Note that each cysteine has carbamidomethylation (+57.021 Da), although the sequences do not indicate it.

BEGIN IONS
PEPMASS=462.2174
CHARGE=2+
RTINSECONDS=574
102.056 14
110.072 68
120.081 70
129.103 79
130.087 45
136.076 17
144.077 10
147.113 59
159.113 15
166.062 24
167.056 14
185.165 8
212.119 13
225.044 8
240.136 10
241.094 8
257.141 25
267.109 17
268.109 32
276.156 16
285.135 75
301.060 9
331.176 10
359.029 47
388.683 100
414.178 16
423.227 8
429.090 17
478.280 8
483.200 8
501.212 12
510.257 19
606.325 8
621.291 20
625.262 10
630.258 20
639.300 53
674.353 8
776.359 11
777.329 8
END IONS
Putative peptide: FHESFEK
Posterior probability: 99%
Mods: none | Formula: C43H58N10O13 | Intensity explained: 71% | Neutral mass: 922.420 Da | Order taken from the database: none
Peak identities: y1 at 147.113, y2 at 276.156, y3 at 423.227, y4 at 510.257, y5 at 639.300, y6 at 776.359, y6++ at 388.683, b2 at 285.135, b3 at 414.178, b4 at 501.212, b6 at 777.329, y1-H2O at 129.103, y1-NH3 at 130.087, y5-H2O at 621.291, b4-H2O at 483.200, a2 at 257.141, int(HE) at 267.109, imm(E) at 102.056, imm(H) at 110.072, imm(F) at 120.081

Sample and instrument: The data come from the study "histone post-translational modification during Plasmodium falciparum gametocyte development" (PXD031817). Organism(s): Plasmodium falciparum 3D7. Saponin-released gametocytes lysed in Triton buffer; histones acid-extracted (0.25 M HCl), TCA-precipitated, separated by SDS-PAGE, three gel slices digested with trypsin, chymotrypsin or elastase; NanoAcquity nanoLC coupled to Q Exactive Plus Orbitrap MS/MS. Protein digestion was performed with trypsin. Spectra from Q Exactive Plus.